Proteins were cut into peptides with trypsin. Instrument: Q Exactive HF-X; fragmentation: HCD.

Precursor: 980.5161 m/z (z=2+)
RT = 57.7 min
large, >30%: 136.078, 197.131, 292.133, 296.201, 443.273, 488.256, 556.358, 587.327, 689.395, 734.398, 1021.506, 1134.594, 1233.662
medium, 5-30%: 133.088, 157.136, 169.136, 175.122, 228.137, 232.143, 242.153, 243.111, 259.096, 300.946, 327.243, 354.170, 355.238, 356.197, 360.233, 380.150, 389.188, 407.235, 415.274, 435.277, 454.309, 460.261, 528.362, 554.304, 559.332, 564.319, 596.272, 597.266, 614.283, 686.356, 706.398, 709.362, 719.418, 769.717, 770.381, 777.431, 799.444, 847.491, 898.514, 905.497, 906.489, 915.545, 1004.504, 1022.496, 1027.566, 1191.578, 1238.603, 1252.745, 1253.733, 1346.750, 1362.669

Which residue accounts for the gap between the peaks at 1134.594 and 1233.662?
The residue matching the gap of 99.068 is valine (V), residue mass 99.068.

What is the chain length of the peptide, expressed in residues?
Its length is 16 residues.

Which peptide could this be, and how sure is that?
EEINQIVIDENVEFIR (very strong, 99%)

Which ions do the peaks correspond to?
175.122	y1+ +R
435.277	y3+ +FI
564.319	y4+ +E
777.431	y6+ +NV
906.489	y7+ +E
1021.506	y8+ +D
1134.594	y9+ +I
1233.662	y10+ +V
1346.750	y11+ +I
259.096	b2+ +EE
614.283	b5+ +INQ
354.170	b3-H2O+
596.272	b5-H2O+
597.266	b5-NH3+
709.362	b6-H2O+
356.197	internal-INQ
454.309	internal-QIVI